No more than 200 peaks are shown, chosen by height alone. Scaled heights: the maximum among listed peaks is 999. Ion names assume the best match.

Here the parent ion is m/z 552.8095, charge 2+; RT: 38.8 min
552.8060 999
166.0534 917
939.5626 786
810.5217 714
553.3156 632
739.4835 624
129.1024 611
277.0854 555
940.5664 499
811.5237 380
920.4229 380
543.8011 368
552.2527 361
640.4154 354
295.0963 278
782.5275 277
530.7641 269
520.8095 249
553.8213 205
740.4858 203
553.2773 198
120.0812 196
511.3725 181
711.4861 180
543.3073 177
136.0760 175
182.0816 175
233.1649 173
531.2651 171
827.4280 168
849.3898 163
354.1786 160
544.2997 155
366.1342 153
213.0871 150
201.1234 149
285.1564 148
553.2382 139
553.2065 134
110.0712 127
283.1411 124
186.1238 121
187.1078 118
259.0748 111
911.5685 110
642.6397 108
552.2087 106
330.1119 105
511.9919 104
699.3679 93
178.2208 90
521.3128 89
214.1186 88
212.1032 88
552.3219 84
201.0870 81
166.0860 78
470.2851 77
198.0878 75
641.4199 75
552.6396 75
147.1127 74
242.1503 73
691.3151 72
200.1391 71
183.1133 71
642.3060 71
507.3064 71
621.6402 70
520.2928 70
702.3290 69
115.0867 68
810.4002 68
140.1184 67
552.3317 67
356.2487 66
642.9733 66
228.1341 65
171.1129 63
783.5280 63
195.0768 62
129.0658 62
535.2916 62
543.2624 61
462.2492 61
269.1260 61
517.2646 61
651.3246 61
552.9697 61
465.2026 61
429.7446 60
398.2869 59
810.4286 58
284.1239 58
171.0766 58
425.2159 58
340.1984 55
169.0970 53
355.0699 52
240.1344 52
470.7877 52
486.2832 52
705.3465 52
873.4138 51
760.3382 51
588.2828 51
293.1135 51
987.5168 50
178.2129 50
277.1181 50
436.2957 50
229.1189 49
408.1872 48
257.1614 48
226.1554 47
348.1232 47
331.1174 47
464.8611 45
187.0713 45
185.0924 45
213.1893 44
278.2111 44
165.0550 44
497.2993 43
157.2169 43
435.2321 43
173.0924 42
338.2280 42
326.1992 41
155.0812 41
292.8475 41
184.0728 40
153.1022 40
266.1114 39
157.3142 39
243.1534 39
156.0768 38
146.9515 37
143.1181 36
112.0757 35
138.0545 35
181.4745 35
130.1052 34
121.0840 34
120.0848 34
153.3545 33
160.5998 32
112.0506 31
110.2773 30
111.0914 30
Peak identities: 166.0534 y1, 295.0963 y2, 366.1342 y3, 465.2026 y4, 398.2869 b3, 511.3725 b4, 640.4154 b5, 739.4835 b6, 810.5217 b7, 939.5626 b8, 470.2851 b8++, 277.0854 y2-H2O, 348.1232 y3-H2O, 711.4861 a6, 782.5275 a7, 911.5685 a8, 520.8095 precursor-CH4SO++, 543.8011 precursor-H2O++, 552.8060 precursor++, 470.7877 b8++ isotope, 521.3128 precursor-CH4SO++ isotope, 544.2997 precursor-H2O++ isotope, 641.4199 b5 isotope, 740.4858 b6 isotope, 783.5280 a7 isotope, 811.5237 b7 isotope, 940.5664 b8 isotope
Putative peptide: RKLIEVAEM[Oxidation]
P(correct): 0.99
Chemical formula: C47H85N13O15S
Calculated monoisotopic mass: 1103.6009 Da
Precursor error: +3.2 ppm
From protein: Sorting nexin-29 (SNX29, Q8TEQ0)
Protein positions: 590-598
Organism: Homo sapiens
Neutral mass: 1103.604 Da
Order not shown by the fragments: R1-L3

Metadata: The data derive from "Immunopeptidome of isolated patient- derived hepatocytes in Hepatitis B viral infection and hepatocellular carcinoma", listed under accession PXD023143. Sample: Homo sapiens. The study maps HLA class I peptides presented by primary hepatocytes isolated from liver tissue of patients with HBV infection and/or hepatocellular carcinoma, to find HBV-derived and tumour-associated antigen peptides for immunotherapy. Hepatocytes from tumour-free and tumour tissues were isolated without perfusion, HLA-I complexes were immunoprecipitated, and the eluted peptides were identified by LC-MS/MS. Experimental condition: extract: HLA-I bound peptides (immunoprecipitation). Protease: none. Acquisition: HCD on Orbitrap Fusion Lumos.